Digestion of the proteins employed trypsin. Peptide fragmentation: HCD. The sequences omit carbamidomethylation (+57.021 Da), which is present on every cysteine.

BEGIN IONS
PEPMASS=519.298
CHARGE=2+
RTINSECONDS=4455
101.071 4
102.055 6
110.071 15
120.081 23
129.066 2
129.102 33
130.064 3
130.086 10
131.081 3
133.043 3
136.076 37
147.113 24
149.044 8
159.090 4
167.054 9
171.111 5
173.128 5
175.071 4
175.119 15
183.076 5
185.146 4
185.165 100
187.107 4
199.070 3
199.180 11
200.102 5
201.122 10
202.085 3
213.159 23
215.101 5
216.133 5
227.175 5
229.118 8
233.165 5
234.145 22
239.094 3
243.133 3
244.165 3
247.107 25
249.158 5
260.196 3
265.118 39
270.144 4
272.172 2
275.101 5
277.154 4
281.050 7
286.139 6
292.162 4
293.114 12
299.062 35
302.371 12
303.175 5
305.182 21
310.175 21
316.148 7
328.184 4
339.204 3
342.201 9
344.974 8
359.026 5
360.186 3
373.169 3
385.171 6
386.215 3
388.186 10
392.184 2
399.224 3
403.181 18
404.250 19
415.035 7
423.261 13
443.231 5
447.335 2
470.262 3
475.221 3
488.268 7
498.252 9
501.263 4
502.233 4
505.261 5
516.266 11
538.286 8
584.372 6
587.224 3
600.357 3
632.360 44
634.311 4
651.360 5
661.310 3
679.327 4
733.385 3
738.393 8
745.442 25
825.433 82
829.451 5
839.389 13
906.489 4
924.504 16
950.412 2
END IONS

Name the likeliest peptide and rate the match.
1. IVSSLDLYK | 99%

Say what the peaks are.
{"147.113": "y_1", "310.175": "y_2", "423.261": "y_3", "538.286": "y_4", "825.433": "y_7", "924.504": "y_8", "213.159": "b_2", "129.102": "y_1-H2O", "130.086": "y_1-NH3", "292.162": "y_2-H2O", "906.489": "y_8-H2O", "185.165": "a_2", "316.148": "internal SLD", "342.201": "internal LDL", "392.184": "internal DLY", "403.181": "internal SSLD", "505.261": "internal LDLY", "136.076": "Imm-Y"}

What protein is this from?
Sacsin (Sacs, Q9JLC8, Mus musculus), residues 4238 to 4246; the same sequence is also encoded elsewhere (other genes: 1).

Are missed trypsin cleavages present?
None.

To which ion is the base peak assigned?
Ion: a_2. m/z: 185.165. Corresponds to the first 2 residues (IV), charge 1+, minus CO.